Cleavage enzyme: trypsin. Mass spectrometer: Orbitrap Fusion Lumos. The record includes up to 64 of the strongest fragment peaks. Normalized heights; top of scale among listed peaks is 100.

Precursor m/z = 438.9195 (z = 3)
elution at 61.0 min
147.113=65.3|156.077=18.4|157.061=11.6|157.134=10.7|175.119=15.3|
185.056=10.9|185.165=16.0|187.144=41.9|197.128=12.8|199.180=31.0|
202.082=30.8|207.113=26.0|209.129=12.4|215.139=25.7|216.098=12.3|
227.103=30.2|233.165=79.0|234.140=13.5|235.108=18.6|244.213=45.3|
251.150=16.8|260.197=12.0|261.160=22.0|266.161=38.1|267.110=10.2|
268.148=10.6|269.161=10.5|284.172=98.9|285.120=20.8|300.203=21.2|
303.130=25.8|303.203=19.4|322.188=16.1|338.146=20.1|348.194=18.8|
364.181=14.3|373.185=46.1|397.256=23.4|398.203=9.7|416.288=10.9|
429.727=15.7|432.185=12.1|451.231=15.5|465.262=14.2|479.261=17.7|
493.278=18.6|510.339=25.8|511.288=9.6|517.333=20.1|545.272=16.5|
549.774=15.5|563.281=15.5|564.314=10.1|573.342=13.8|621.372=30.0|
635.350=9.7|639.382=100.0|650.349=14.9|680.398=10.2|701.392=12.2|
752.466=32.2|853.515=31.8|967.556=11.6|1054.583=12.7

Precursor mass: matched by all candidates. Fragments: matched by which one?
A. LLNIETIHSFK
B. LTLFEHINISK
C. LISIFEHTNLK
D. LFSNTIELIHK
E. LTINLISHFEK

Candidate D.

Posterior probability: 0.99
What each peak is:
- 147.113: y1 +K
- 284.172: y2 +H
- 397.256: y3 +I
- 510.339: y4 +L
- 639.382: y5 +E
- 752.466: y6 +I
- 853.515: y7 +T
- 967.556: y8 +N
- 1054.583: y9 +S
- 261.160: b2 +LF
- 348.194: b3 +S
- 563.281: b5 +NT
- 266.161: y2-H2O
- 621.372: y5-H2O
- 545.272: b5-H2O
- 233.165: a2
- 285.120: internal-SNT-H2O
- 303.130: internal-SNT
- 493.278: internal-ELIH